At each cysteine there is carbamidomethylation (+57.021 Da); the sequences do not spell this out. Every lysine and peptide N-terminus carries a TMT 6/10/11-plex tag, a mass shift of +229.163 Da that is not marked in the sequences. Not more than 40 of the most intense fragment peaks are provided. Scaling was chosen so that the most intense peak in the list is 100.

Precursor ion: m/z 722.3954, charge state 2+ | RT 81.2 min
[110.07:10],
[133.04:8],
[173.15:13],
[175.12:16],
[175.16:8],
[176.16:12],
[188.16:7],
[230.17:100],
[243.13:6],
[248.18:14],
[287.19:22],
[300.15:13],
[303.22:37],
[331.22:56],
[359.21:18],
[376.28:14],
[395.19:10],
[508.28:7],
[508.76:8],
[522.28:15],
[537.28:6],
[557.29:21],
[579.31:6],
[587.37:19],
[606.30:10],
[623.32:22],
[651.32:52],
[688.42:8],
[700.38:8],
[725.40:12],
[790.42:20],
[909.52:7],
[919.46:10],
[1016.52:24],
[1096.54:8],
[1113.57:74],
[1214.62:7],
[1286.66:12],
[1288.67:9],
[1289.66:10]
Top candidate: TPPEAIALCSR
Match confidence: 99%
Modifications: only the fixed ones; Calculated monoisotopic mass: 1442.7754 Da; Protein match: Glycogen synthase kinase-3 beta (Gsk3b, Q9WV60); Residues: 309-319; Taxon: Mus musculus; Measured neutral mass: 1442.776 Da; Residues the ladder does not order: L8-S10
Fragment assignments: 230.17 -> cleaved tag, 1113.57 -> y10, 331.22 -> b1, 303.22 -> a1, 1016.52 -> y9, 557.29 -> y10²⁺, 790.42 -> y7, 175.12 -> y1, 725.40 -> b5, 606.30 -> y5, 395.19 -> internal PPEA, 919.46 -> y8, 1096.54 -> y10-NH3, 508.76 -> y9²⁺, 133.04 -> imm C(cam), 909.52 -> b7, 508.28 -> internal PPEAI, 579.31 -> internal PPEAIA

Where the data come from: Sample: Mus musculus. Sample details: material: primary lung fibroblasts; tmt channels: control, hypoosmotic, hyperosmotic, low temperature, high temperature (duplicates) mixed in one run. Digestion was done with trypsin. Which instrument and fragmentation? Q Exactive and HCD.